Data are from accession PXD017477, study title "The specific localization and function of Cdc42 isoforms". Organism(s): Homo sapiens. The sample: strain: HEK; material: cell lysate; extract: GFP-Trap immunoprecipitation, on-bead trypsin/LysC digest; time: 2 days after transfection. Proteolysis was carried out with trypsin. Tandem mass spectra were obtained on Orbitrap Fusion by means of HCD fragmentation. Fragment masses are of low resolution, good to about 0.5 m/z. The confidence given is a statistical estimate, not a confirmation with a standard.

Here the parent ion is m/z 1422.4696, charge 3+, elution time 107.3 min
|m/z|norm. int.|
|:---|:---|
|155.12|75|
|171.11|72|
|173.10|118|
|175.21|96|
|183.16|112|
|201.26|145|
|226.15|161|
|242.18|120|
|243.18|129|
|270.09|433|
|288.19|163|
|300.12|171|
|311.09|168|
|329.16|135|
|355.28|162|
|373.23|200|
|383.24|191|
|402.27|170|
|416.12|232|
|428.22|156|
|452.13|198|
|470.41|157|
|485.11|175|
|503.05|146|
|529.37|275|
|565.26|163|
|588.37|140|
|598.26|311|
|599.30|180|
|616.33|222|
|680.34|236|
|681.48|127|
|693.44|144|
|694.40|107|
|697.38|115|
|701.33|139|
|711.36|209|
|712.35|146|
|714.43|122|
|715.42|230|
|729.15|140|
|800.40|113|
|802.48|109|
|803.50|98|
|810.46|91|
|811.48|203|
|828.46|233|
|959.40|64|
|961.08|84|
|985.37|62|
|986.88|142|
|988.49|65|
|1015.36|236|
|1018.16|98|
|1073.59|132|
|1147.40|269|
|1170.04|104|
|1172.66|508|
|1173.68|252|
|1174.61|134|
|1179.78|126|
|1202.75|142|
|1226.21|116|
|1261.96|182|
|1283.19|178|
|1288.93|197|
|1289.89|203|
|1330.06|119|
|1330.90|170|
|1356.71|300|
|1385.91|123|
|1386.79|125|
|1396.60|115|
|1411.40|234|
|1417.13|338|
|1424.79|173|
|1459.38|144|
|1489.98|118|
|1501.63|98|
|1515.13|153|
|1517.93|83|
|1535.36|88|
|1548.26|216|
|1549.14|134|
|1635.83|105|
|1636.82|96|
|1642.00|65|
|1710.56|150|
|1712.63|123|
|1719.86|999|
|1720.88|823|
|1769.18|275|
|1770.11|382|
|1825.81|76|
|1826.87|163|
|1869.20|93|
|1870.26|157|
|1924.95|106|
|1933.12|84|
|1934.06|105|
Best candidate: ISSIQSIVPALEIANAHRKPLVIIAEDVDGEALSTLVLNR
Conf.: 0.99
Modified residues: none
Calculated mass: 4264.3795 Da
Explained intensity: 40%
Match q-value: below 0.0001
From protein: 60 kDa heat shock protein, mitochondrial (HSPD1, P10809)
Residues the ladder does not order: I1-S3, I4-Q5, P9-A16, H17-K19, P20-I23, I24-D27, G30-L33, T35-V37, L38-N39
Ion assignments:
  173.10 a2
  175.21 y1
  183.16 b2-18
  201.26 b2 or b4(2+)
  270.09 b3-18
  288.19 b3
  373.23 a4
  383.24 b4-18
  402.27 y3
  529.37 b5
  588.37 a6
  598.26 b6-18
  616.33 b6
  711.36 b7-18
  715.42 y6
  802.48 y7
  810.46 b8-18
  811.48 b8-17
  828.46 b8
  1015.36 b19(2+)
  1172.66 y11
  1173.68 y11 13C
  1226.21 b23(2+)
  1330.06 y24(2+)
  1356.71 y25-18(2+) or y25-17(2+)
  1386.79 y13
  1489.98 b28(2+)
  1710.56 y32-18(2+)
  1719.86 y32(2+)
  1769.18 y33(2+)
  1825.81 y34(2+)
  1869.20 y35(2+)